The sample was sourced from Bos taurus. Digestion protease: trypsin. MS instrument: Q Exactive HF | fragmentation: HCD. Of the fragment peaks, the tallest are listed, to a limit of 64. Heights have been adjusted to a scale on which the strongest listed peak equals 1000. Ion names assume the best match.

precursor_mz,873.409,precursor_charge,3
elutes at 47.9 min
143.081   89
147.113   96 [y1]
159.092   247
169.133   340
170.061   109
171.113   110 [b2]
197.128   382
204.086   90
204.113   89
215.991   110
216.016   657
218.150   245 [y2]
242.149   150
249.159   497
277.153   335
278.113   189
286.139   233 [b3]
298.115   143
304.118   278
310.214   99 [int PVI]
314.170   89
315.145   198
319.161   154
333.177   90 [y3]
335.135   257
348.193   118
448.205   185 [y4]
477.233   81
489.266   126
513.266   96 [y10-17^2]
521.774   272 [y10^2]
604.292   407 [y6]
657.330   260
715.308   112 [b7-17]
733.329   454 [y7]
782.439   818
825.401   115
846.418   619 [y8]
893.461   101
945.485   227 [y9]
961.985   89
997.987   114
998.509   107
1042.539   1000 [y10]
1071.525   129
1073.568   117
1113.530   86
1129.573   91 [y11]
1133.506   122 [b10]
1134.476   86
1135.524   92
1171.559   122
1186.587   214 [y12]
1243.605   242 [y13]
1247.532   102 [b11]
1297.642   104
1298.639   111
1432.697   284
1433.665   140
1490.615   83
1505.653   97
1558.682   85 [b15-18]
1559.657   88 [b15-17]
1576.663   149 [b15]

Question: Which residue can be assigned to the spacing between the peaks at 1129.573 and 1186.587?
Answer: With a residue mass of 57.021, glycine (G) matches the gap of 57.014.

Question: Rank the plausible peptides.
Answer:
1. LGDANNFHYTNQGGSPVIEGVDDAK [confident, 99%]

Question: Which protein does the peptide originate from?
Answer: Unconventional myosin-Va (MYO5A, G3MZH3), residues 279 to 303.

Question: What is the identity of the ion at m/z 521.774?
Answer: At m/z 521.774: y10^2, corresponding to the last 10 residues (PVIEGVDDAK), charge 2+.

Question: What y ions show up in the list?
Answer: y1, y2, y3, y4, y6, y7, y8, y9, y10, y11, y12 and y13.

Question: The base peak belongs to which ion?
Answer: m/z: 1042.539 | Ion: y10 | Description: the last 10 residues (PVIEGVDDAK), charge 1+